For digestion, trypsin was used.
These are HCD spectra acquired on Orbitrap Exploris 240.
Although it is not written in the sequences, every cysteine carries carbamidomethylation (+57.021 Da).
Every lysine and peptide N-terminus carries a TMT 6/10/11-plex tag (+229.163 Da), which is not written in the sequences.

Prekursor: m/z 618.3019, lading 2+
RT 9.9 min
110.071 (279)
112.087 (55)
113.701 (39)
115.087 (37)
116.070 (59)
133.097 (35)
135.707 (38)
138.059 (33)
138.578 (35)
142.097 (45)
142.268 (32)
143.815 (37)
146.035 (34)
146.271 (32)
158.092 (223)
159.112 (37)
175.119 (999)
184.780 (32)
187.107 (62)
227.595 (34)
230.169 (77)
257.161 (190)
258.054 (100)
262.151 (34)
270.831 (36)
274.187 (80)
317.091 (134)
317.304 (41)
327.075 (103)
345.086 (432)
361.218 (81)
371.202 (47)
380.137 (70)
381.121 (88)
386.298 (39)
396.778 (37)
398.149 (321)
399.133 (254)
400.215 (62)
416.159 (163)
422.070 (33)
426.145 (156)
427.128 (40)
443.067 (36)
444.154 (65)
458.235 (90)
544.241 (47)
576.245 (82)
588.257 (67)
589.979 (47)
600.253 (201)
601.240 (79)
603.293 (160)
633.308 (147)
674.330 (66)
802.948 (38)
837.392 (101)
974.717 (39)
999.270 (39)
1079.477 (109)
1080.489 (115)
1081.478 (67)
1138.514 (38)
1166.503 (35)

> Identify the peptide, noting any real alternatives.
- GSNDAYHSR - 0.95

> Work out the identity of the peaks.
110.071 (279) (Imm-H)
112.087 (55) (Imm-R-NH3)
113.701 (39) (?)
115.087 (37) (?)
116.070 (59) (?)
133.097 (35) (?)
135.707 (38) (?)
138.059 (33) (?)
138.578 (35) (?)
142.097 (45) (?)
142.268 (32) (?)
143.815 (37) (?)
146.035 (34) (?)
146.271 (32) (?)
158.092 (223) (y1-NH3)
159.112 (37) (?)
175.119 (999) (y1)
184.780 (32) (?)
187.107 (62) (?)
227.595 (34) (?)
230.169 (77) (intact tag)
257.161 (190) (?)
258.054 (100) (?)
262.151 (34) (y2)
270.831 (36) (?)
274.187 (80) (?)
317.091 (134) (?)
317.304 (41) (?)
327.075 (103) (?)
345.086 (432) (?)
361.218 (81) (?)
371.202 (47) (?)
380.137 (70) (?)
381.121 (88) (?)
386.298 (39) (?)
396.778 (37) (?)
398.149 (321) (?)
399.133 (254) (?)
400.215 (62) (?)
416.159 (163) (?)
422.070 (33) (?)
426.145 (156) (?)
427.128 (40) (?)
443.067 (36) (?)
444.154 (65) (?)
458.235 (90) (?)
544.241 (47) (?)
576.245 (82) (?)
588.257 (67) (?)
589.979 (47) (?)
600.253 (201) (?)
601.240 (79) (?)
603.293 (160) (b4)
633.308 (147) (y5)
674.330 (66) (b5)
802.948 (38) (?)
837.392 (101) (b6)
974.717 (39) (?)
999.270 (39) (?)
1079.477 (109) (?)
1080.489 (115) (?)
1081.478 (67) (?)
1138.514 (38) (?)
1166.503 (35) (?)

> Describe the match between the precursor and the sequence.
The calculated m/z is 618.3020, so the error is -0.1 ppm.

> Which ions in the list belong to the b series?
b4, b5 and b6.

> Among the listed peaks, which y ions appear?
y1, y2 and y5.

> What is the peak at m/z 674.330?
mz=674.330; ion=b5; description=the first 5 residues (GSNDA), charge 1+